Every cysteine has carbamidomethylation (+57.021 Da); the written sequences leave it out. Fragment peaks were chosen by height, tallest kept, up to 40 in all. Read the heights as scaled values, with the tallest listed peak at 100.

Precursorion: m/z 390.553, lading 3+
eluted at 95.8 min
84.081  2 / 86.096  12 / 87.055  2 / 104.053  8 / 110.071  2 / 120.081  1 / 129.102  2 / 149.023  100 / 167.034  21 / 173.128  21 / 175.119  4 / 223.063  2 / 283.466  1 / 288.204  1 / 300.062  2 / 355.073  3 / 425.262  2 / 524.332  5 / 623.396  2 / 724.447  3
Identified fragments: 175.12 [y_1 +R], 288.20 [y_2 +L], 425.26 [y_3 +H], 524.33 [y_4 +V], 623.40 [y_5 +V], 724.45 [y_6 +T], 173.13 [a_2], 86.10 [imm. L/I], 87.06 [imm. N], 104.05 [imm. M], 110.07 [imm. H]
Candidate sequences:
1) SLMNTVVHLR [very high]
PTMs: none; Chemical formula: C50H88N16O14S; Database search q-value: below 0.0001; From protein: SWI/SNF chromatin remodeling complex core catalytic subunit swsn-4 (swsn-4, G5EF53); Position in protein: 806-815; Organism: Caenorhabditis elegans; Observed mass: 1168.637 Da

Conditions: Organism: Caenorhabditis elegans. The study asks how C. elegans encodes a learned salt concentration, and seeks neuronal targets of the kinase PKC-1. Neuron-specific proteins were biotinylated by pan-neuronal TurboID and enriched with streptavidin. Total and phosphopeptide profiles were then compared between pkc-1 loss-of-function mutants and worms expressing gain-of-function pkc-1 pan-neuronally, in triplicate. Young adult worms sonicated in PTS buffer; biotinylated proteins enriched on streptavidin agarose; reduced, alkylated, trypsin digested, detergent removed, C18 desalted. Enzyme: trypsin. The fragmentation method was HCD, and the measurements were made on Q Exactive HF.